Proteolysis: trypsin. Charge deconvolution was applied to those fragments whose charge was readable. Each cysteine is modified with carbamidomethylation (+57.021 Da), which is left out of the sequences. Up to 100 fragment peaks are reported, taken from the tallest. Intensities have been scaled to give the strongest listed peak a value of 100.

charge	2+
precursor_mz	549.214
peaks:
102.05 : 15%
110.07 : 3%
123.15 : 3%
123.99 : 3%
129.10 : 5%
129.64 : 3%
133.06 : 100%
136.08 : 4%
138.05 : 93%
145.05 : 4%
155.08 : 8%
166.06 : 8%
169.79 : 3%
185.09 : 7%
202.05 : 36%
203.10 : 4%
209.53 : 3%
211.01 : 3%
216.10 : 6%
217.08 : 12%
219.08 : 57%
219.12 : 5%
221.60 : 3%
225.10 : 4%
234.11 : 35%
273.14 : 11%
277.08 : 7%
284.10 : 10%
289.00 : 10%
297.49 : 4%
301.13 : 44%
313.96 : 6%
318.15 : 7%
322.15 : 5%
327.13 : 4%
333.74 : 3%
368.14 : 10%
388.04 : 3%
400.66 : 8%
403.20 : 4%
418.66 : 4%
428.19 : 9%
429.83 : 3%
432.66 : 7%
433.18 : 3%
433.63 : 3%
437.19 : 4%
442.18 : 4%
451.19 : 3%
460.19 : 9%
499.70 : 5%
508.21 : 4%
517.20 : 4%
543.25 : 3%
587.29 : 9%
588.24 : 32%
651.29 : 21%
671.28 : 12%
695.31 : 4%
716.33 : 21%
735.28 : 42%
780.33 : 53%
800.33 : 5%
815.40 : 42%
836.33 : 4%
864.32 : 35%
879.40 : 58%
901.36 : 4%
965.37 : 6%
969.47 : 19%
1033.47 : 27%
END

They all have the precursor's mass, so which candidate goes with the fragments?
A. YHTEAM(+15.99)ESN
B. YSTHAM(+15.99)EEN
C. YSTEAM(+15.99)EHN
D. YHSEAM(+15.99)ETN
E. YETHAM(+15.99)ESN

D - YHSEAM(+15.99)ETN. Ion types: b and y; matched: 3 for A, 4 for B, 2 for C, 9 for D and 2 for E.

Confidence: high, 99%
Fragment annotation: imm(E) (102.05), imm(H) (110.07), y(1) (133.06), imm(Y) (136.08), y(2)-H2O (216.10), y(2)-NH3 (217.08), y(2) (234.11), a(2) (273.14), b(2) (301.13), b(6)++ (368.14), b(7)++ (432.66), b(5) (588.24), b(6)-CH4SO (671.28), b(6) (735.28), a(7) (836.33), b(7) (864.32), b(8)-CH4SO (901.36), b(8) (965.37)